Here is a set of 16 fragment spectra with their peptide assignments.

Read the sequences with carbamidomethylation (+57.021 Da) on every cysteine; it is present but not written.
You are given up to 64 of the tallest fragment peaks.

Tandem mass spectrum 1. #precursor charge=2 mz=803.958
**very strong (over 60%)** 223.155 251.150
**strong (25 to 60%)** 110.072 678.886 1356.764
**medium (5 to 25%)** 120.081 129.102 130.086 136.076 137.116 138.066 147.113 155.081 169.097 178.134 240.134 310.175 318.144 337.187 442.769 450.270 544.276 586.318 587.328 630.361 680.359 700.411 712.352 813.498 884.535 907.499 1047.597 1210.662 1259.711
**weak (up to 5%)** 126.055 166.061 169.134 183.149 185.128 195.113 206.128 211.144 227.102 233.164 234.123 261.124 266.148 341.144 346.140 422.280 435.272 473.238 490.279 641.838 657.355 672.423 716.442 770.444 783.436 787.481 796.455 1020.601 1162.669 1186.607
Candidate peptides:
#1 HLPPAALHLIAYYK (almost certain, 99%)
PTMs: none
Share of listed intensity explained: 71%
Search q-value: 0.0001
Organism: Homo sapiens
Residues whose order the peaks leave open: H1-L2
Peak assignments:
  110.07 immonium H
  129.10 y1-H2O
  130.09 y1-NH3
  136.08 immonium Y
  147.11 y1
  169.10 internal PA
  183.15 internal LP-CO
  185.13 internal AL
  195.11 internal PP
  211.14 internal LP
  223.16 a2
  240.13 internal PAA
  251.15 b2
  266.15 internal PPA
  310.18 y2
  337.19 internal PPAA
  435.27 internal ALHL
  450.27 internal PPAAL
  473.24 y3
  490.28 internal PAALH
  544.28 y4
  587.33 b6
  630.36 y11^2
  657.36 y5
  678.89 y12^2
  700.41 b7
  770.44 y6
  907.50 y7
  1162.67 y10
  1259.71 y11
  1356.76 y12

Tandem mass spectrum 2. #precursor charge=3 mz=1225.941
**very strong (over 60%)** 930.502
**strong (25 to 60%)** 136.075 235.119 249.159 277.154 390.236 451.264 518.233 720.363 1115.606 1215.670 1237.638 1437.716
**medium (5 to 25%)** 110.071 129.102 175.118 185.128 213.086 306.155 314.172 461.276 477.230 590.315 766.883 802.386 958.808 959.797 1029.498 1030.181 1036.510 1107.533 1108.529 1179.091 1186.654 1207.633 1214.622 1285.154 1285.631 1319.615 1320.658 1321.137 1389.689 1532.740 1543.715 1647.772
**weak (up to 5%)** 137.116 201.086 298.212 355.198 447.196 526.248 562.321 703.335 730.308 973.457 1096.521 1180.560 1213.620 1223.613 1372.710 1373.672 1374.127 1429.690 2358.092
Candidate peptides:
#1 YILAEPDPHAPDPEKLELDCWAGKPIPGDLYR (almost certain, 99%)
PTMs: only the fixed ones
Share of listed intensity explained: 74%
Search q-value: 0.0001
Organism: Homo sapiens
Residues whose order the peaks leave open: Y1-I2, P6-D7, P8-H9, P11-D12, P13-L18, G23-K24, P25-I26, P27-D29, L30-Y31
Peak assignments:
  110.07 immonium H
  136.08 immonium Y
  175.12 y1
  185.13 internal LA
  201.09 internal AE
  213.09 internal PD
  235.12 internal PH
  249.16 a2
  277.15 b2
  298.21 internal ILA
  306.16 internal PHA
  314.17 internal LAE
  355.20 internal PEK
  390.24 b3
  447.20 internal PDPH
  451.26 y3
  461.28 b4
  518.23 internal PDPHA
  562.32 a5
  590.32 b5
  703.34 y6-NH3
  720.36 y6
  766.88 y13^2
  802.39 b7
  930.50 y8
  1036.51 b9
  1107.53 b10
  1108.53 b10 isotope
  1115.61 y10
  1179.09 y20^2
  1186.65 y11
  1285.15 y22^2
  1319.62 b12
  1320.66 y23^2
  1372.71 y12
  1373.67 b24^2
  1437.72 y25^2
  1532.74 y13
  1647.77 y14

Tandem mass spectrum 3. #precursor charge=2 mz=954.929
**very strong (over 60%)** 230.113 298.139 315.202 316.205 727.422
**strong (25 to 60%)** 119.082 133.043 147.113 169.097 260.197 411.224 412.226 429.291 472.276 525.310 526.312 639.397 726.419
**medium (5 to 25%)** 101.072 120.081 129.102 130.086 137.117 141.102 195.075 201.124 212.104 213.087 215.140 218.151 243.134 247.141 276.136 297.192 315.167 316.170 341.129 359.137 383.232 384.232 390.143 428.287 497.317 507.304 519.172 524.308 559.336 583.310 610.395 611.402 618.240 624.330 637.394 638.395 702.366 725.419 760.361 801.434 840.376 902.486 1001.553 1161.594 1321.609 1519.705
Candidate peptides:
#1 TQCPTCCVTVTEPDLK (almost certain, 99%)
PTMs: only the fixed ones
Share of listed intensity explained: 31%
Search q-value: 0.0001
Organism: Homo sapiens
Residues whose order the peaks leave open: T1-Q2, P4-T5, T11-E12, P13-D14
Peak assignments:
  101.07 immonium Q
  129.10 y1-H2O
  130.09 y1-NH3
  133.04 immonium C(cam)
  147.11 y1
  212.10 b2-H2O
  213.09 b2-NH3
  230.11 b2
  260.20 y2
  341.13 internal CPT-H2O
  359.14 internal CPT
  390.14 b3
  472.28 y4
  519.17 internal CPTC
  583.31 y5-H2O
  618.24 internal PTCCV
  702.37 y6
  760.36 y13^2
  801.43 y7
  840.38 y14^2
  902.49 y8
  1001.55 y9
  1321.61 y11
  1519.71 y13

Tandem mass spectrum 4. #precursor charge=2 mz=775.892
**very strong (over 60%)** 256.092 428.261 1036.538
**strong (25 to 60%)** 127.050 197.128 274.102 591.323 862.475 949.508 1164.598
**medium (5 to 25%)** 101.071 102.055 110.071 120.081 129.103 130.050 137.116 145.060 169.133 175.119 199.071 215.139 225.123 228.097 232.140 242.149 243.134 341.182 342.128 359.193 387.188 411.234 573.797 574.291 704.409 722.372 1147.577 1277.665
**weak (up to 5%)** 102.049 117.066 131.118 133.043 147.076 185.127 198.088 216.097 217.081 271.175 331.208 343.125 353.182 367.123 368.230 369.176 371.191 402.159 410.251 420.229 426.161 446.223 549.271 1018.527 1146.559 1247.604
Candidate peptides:
#1 GSEIQSSSALYPVGR (almost certain, 99%)
PTMs: none
Share of listed intensity explained: 85%
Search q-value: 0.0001
Organism: Homo sapiens
Residues whose order the peaks leave open: G1-S2, S8-A9
Peak assignments:
  101.07 immonium Q
  102.06 immonium E
  117.07 a2
  127.05 b2-H2O
  145.06 b2
  169.13 internal PV-CO
  175.12 y1
  185.13 internal AL
  197.13 internal PV
  198.09 internal QS-H2O
  199.07 internal SE-H2O
  215.14 internal EI-CO
  216.10 internal QS
  217.08 internal SE
  225.12 internal EI-H2O
  232.14 y2
  242.15 internal IQ
  243.13 internal EI
  256.09 b3-H2O
  274.10 b3
  331.21 y3
  353.18 internal EIQ-H2O
  359.19 a4
  369.18 b4-H2O
  371.19 internal EIQ
  387.19 b4
  410.25 y4-H2O
  411.23 y4-NH3
  428.26 y4
  573.80 y11-H2O^2
  574.29 y5-NH3
  591.32 y5
  704.41 y6
  862.48 y8
  949.51 y9
  1018.53 y10-H2O
  1036.54 y10
  1147.58 y11-NH3
  1164.60 y11

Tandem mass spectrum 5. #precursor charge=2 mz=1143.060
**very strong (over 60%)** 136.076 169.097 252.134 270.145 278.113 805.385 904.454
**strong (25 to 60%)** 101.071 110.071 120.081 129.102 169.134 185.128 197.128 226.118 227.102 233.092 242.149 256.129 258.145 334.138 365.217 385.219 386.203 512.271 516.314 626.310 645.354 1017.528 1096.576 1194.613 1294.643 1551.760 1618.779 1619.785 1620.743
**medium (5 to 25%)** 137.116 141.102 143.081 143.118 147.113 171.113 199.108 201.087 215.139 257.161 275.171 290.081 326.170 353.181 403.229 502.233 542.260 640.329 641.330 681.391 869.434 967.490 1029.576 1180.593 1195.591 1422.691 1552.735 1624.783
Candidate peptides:
#1 YSTPATLEQNYIVCELQQK (almost certain, 99%)
PTMs: only the fixed ones
Share of listed intensity explained: 51%
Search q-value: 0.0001
Organism: Homo sapiens
Residues whose order the peaks leave open: Y1-T3, P4-L7
Peak assignments:
  101.07 immonium Q
  129.10 y1-H2O
  136.08 immonium Y
  147.11 y1
  233.09 b2-H2O
  252.13 internal TPA-H2O
  257.16 y2-H2O
  258.15 y2-NH3
  270.15 internal TPA
  275.17 y2
  334.14 b3-H2O
  385.22 y3-H2O
  386.20 y3-NH3
  403.23 y3
  502.23 b5-H2O
  512.27 internal PATLE
  516.31 y4
  640.33 internal PATLEQ
  645.35 y5
  805.39 y6
  904.45 y7
  967.49 y16^2
  1017.53 y8
  1180.59 y9
  1294.64 y10
  1422.69 y11
  1551.76 y12

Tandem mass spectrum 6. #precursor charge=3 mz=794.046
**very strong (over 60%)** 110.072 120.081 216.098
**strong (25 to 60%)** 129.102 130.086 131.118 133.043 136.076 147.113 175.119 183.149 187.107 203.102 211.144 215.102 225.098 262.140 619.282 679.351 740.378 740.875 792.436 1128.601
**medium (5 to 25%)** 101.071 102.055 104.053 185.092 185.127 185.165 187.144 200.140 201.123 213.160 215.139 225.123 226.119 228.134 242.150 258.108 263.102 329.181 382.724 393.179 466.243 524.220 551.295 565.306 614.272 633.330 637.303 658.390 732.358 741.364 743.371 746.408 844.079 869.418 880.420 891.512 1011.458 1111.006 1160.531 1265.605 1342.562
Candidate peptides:
#1 LQSHVNIVFDSEMDKLMMDK (almost certain, 99%)
PTMs: none
Share of listed intensity explained: 41%
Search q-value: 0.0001
Organism: Homo sapiens
Residues whose order the peaks leave open: L1-Q2, S11-E12, D14-K15
Peak assignments:
  101.07 immonium Q
  102.06 immonium E
  104.05 immonium M
  110.07 immonium H
  120.08 immonium F
  129.10 y1-H2O
  130.09 y1-NH3
  147.11 y1
  225.12 b2-NH3
  242.15 b2
  262.14 y2
  329.18 b3
  393.18 y3
  466.24 b4
  524.22 y4
  565.31 b5
  614.27 y10^2
  637.30 y5
  679.35 b6
  792.44 b7
  880.42 y7
  891.51 b8
  1011.46 y8
  1342.56 y11

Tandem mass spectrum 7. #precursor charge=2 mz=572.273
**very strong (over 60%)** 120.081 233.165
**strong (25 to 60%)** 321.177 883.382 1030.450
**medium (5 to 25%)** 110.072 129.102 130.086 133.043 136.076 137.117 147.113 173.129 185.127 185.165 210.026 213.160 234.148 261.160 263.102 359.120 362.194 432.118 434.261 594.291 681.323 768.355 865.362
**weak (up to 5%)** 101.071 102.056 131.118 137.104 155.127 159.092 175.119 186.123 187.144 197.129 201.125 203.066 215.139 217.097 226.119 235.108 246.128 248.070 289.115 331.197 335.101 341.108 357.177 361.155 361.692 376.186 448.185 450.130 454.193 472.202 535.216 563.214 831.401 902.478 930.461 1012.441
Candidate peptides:
#1 IFDSSCISSK (almost certain, 99%)
PTMs: only the fixed ones
Share of listed intensity explained: 70%
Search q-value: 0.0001
Organism: Homo sapiens
Residues whose order the peaks leave open: none
Peak assignments:
  120.08 immonium F
  129.10 y1-H2O
  130.09 y1-NH3
  133.04 immonium C(cam)
  147.11 y1
  173.13 internal IS-CO
  201.13 internal IS
  203.07 internal DS
  233.17 a2
  235.11 internal FD-CO
  248.07 internal SC
  261.16 b2
  263.10 internal FD
  321.18 y3
  335.10 internal SSC
  361.16 internal SCI
  376.19 b3
  434.26 y4
  448.19 internal SSCI
  450.13 internal DSSC
  594.29 y5
  681.32 y6
  768.36 y7
  883.38 y8
  1012.44 y9-H2O
  1030.45 y9

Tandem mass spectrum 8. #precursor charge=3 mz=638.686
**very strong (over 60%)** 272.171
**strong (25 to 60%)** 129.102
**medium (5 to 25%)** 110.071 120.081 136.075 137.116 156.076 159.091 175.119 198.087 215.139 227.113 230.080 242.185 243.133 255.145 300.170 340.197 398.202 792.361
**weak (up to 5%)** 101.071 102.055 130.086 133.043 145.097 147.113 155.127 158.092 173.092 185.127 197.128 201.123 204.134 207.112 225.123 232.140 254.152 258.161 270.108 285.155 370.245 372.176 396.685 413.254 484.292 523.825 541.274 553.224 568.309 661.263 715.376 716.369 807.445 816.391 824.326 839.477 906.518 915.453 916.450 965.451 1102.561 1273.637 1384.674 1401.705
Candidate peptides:
#1 IKQGDSSLVFGIKPGDPR (highly likely, 90%)
PTMs: none
Share of listed intensity explained: 38%
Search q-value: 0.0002
Organism: Homo sapiens
Residues whose order the peaks leave open: I1-K2, G4-F10, G11-K13, P14-D16
Peak assignments:
  101.07 immonium Q
  120.08 immonium F
  158.09 y1-NH3
  175.12 y1
  242.19 b2
  255.15 y2-NH3
  270.11 internal PGD
  272.17 y2
  370.25 b3
  398.20 internal KPGD
  541.27 y5
  839.48 y8

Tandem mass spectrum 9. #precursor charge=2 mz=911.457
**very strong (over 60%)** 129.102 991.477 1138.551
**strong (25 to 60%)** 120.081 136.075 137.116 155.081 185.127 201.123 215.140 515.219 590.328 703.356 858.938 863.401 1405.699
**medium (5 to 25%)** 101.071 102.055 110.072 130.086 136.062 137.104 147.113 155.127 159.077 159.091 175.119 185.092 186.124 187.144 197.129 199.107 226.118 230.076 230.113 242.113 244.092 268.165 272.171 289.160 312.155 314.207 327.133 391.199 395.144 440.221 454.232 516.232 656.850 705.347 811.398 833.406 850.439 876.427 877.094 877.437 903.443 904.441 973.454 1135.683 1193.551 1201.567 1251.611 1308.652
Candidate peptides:
#1 LTDSPGLFSAQDTSLNR (almost certain, 99%)
PTMs: none
Share of listed intensity explained: 37%
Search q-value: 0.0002
Organism: Homo sapiens
Residues whose order the peaks leave open: L1-T2, D3-S4, T13-L15
Peak assignments:
  101.07 immonium Q
  120.08 immonium F
  175.12 y1
  187.14 a2
  197.13 b2-H2O
  215.14 b2
  242.11 internal SPG
  268.17 internal PGL
  289.16 y2
  312.16 b3-H2O
  590.33 y5
  703.36 y13^2
  705.35 y6
  833.41 y7
  904.44 y8
  973.45 y9-H2O
  991.48 y9
  1138.55 y10
  1251.61 y11
  1308.65 y12
  1405.70 y13

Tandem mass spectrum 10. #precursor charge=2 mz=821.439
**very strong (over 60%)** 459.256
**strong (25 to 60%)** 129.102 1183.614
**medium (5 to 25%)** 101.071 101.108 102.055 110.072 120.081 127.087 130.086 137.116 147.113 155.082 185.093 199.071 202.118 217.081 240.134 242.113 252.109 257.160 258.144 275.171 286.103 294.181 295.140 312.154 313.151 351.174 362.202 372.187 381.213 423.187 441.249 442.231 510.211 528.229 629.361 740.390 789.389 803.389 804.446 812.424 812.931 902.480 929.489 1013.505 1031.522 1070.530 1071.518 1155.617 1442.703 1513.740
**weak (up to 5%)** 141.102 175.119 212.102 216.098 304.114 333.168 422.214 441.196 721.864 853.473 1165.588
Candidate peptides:
#1 KAGPGSLELCGLPSQK (almost certain, 99%)
PTMs: only the fixed ones
Share of listed intensity explained: 70%
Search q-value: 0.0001
Organism: Homo sapiens
Residues whose order the peaks leave open: K1-A2, P4-L7
Peak assignments:
  101.07 immonium Q
  101.11 a1
  102.06 immonium E
  127.09 internal GP-CO
  129.10 y1-H2O
  130.09 y1-NH3
  147.11 y1
  155.08 internal GP
  185.09 internal PS
  212.10 internal GPG
  216.10 internal SQ
  240.13 b3-NH3
  242.11 internal PGS
  257.16 b3
  258.14 y2-NH3
  275.17 y2
  295.14 internal PSQ-H2O
  313.15 internal PSQ
  362.20 y3
  441.25 y4-H2O
  442.23 y4-NH3
  459.26 y4
  629.36 y6
  721.86 y14^2
  740.39 b8
  789.39 y7
  812.42 p-H2O^2
  812.93 p-H2O^2 isotope
  853.47 b9
  902.48 y8
  1013.51 b10
  1031.52 y9
  1070.53 b11
  1155.62 a12
  1165.59 b12-H2O
  1183.61 b12

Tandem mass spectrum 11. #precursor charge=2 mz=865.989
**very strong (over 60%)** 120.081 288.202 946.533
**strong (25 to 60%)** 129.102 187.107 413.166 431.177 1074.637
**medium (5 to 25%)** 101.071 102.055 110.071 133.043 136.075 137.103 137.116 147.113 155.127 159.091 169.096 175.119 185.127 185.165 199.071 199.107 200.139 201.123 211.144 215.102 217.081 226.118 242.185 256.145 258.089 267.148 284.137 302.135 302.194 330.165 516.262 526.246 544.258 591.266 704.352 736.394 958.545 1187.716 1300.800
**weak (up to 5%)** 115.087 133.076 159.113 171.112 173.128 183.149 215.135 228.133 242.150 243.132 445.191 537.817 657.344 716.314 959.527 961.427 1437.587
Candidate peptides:
#1 DVSELLKPLGLYDLR (almost certain, 99%)
PTMs: none
Share of listed intensity explained: 56%
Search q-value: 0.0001
Organism: Homo sapiens
Residues whose order the peaks leave open: D1-V2, P8-L9, G10-D13
Peak assignments:
  102.06 immonium E
  136.08 immonium Y
  171.11 internal LG
  175.12 y1
  183.15 internal PL-CO
  187.11 a2
  199.07 internal SE-H2O
  211.14 internal PL
  215.10 b2
  217.08 internal SE
  242.19 internal LK
  243.13 internal EL
  288.20 y2
  302.14 b3
  330.17 internal SEL
  413.17 b4-H2O
  431.18 b4
  516.26 a5
  526.25 b5-H2O
  537.82 y9^2
  544.26 b5
  657.34 b6
  736.39 y6
  946.53 y8
  1074.64 y9
  1187.72 y10
  1300.80 y11

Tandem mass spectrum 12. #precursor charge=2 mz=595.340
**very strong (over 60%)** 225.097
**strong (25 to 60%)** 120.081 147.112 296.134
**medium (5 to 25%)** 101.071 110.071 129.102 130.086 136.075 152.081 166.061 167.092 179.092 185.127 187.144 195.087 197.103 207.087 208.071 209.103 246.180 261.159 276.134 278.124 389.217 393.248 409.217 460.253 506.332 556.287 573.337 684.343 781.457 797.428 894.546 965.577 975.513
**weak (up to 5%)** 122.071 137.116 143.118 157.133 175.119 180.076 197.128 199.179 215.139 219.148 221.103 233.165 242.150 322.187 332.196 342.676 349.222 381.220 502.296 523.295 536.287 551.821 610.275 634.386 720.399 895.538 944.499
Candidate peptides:
#1 SHAIFQIFVK (almost certain, 99%)
PTMs: none
Share of listed intensity explained: 78%
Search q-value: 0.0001
Organism: Homo sapiens
Residues whose order the peaks leave open: none
Peak assignments:
  101.07 immonium Q
  110.07 immonium H
  120.08 immonium F
  129.10 y1-H2O
  130.09 y1-NH3
  147.11 y1
  157.13 internal AI-CO
  185.13 internal AI
  197.10 a2
  207.09 b2-H2O
  209.10 internal HA
  225.10 b2
  233.17 internal IF-CO
  242.15 internal QI
  246.18 y2
  261.16 internal IF
  276.13 internal FQ
  278.12 b3-H2O
  296.13 b3
  322.19 internal HAI
  332.20 internal AIF
  342.68 b6^2
  381.22 a4
  389.22 internal IFQ
  393.25 y3
  409.22 b4
  460.25 internal AIFQ
  506.33 y4
  536.29 internal FQIF
  551.82 y9^2
  556.29 b5
  634.39 y5
  684.34 b6
  781.46 y6
  797.43 b7
  894.55 y7
  944.50 b8
  965.58 y8

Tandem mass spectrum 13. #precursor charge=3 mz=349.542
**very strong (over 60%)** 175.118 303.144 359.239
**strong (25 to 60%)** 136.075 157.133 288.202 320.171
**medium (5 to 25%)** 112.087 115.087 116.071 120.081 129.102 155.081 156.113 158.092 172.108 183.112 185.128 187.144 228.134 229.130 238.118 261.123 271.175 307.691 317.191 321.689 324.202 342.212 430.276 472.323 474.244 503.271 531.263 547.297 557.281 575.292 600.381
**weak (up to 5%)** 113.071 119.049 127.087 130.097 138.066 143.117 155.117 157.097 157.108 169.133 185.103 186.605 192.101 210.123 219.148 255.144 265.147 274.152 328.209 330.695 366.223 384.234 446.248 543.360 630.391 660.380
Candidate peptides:
#1 LASMATLLAR (highly likely, 85%)
#2 other (less likely, 15%)
PTMs: none
Share of listed intensity explained: 36%
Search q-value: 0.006
Organism: Homo sapiens
Residues whose order the peaks leave open: L1-A2, S3-T6, L8-A9
Peak assignments:
  112.09 immonium R-NH3
  157.11 y1-H2O
  157.13 a2
  158.09 y1-NH3
  175.12 y1
  185.13 b2
  229.13 y2-NH3
  342.21 y3-NH3
  359.24 y3
  472.32 y4

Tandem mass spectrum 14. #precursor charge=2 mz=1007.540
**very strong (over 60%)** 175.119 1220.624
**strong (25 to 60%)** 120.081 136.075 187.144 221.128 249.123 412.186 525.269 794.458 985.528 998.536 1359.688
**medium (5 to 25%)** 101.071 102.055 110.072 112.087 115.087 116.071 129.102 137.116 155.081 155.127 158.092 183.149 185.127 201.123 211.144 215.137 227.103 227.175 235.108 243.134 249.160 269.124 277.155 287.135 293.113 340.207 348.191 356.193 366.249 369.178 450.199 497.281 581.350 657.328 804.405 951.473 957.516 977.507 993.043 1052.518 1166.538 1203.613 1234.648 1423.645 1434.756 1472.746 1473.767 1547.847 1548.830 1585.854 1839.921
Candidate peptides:
#1 TFYLIRPASANISLYER (almost certain, 99%)
PTMs: none
Share of listed intensity explained: 61%
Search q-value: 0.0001
Organism: Homo sapiens
Residues whose order the peaks leave open: T1-F2, I5-R6, P7-A8, S9-N11, I12-S13, Y15-E16
Peak assignments:
  102.06 immonium E
  112.09 immonium R-NH3
  120.08 immonium F
  136.08 immonium Y
  158.09 y1-NH3
  175.12 y1
  201.12 internal IS
  221.13 a2
  227.18 internal LI
  249.12 b2
  249.16 internal YL-CO
  277.16 internal YL
  287.14 y2-NH3
  293.11 internal YE
  412.19 b3
  450.20 y3-NH3
  525.27 b4
  794.46 b6
  998.54 p-H2O^2
  1052.52 y9
  1203.61 y11-NH3
  1220.62 y11
  1234.65 b11
  1359.69 y12-NH3
  1434.76 b13
  1547.85 b14
  1585.85 y14-NH3

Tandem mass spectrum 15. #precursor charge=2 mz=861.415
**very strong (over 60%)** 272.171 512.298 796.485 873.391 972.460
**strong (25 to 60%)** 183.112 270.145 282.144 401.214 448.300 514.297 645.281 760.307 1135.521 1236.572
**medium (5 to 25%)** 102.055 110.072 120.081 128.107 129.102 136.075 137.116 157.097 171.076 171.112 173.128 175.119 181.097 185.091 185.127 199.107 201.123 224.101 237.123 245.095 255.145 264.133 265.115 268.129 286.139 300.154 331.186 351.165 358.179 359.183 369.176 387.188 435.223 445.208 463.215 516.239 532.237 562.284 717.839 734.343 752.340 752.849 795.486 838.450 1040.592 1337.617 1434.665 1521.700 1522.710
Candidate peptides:
#1 VTSPTTYVLDEDEPR (almost certain, 99%)
PTMs: none
Share of listed intensity explained: 67%
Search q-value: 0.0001
Organism: Homo sapiens
Residues whose order the peaks leave open: V1-T2
Peak assignments:
  102.06 immonium E
  136.08 immonium Y
  157.10 internal SP-CO
  171.11 internal PT-CO
  173.13 a2
  175.12 y1
  181.10 internal PT-H2O
  183.11 b2-H2O
  185.09 internal SP
  199.11 internal PT
  201.12 b2
  237.12 internal TY-CO
  255.15 y2-NH3
  265.12 internal TY
  268.13 internal TSP-H2O
  270.15 b3-H2O
  272.17 y2
  282.14 internal PTT-H2O
  286.14 internal TSP
  300.15 internal PTT
  387.19 internal TSPT
  401.21 y3
  463.22 internal PTTY
  516.24 y4
  562.28 internal PTTYV
  645.28 y5
  717.84 y12^2
  760.31 y6
  873.39 y7
  972.46 y8
  1135.52 y9
  1236.57 y10
  1337.62 y11
  1434.67 y12
  1521.70 y13
  1522.71 y13 isotope

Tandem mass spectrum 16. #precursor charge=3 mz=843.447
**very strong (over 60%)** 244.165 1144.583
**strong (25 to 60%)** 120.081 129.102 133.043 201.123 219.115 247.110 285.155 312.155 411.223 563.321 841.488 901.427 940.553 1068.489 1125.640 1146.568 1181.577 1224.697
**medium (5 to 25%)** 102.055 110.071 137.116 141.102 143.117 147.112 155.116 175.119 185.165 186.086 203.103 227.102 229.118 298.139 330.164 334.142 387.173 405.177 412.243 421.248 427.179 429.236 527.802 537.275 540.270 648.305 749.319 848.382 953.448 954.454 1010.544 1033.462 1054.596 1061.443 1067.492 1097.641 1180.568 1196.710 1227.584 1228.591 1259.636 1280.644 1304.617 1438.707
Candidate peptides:
#1 LRGQLTTAVNAVCPEAELFVDPK (highly likely, 90%)
PTMs: only the fixed ones
Share of listed intensity explained: 46%
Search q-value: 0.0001
Organism: Homo sapiens
Residues whose order the peaks leave open: L1-A8, P14-D21
Peak assignments:
  102.06 immonium E
  120.08 immonium F
  129.10 y1-H2O
  133.04 immonium C(cam)
  147.11 y1
  244.17 y2
  285.16 internal AVN
  298.14 internal PEA
  312.16 internal VDP
  412.24 b8-H2O^2
  421.25 b8^2
  427.18 internal PEAE
  527.80 b10^2
  563.32 b11^2
  841.49 b8
  940.55 b9
  1054.60 b10
  1097.64 a11
  1125.64 b11
  1144.58 y10
  1196.71 a12
  1224.70 b12
  1304.62 y11

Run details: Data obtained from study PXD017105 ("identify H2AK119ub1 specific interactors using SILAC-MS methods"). Derived from Homo sapiens. Sample conditions: strain: HEK293T; material: nuclear extract pull-down; extract: mononucleosome pull-down, in-gel digest; bait: H2AK119ub1 mononucleosome and unmodified H2A mononucleosome mixed. Digestion protease: trypsin. How were the spectra acquired? On Q Exactive, using HCD.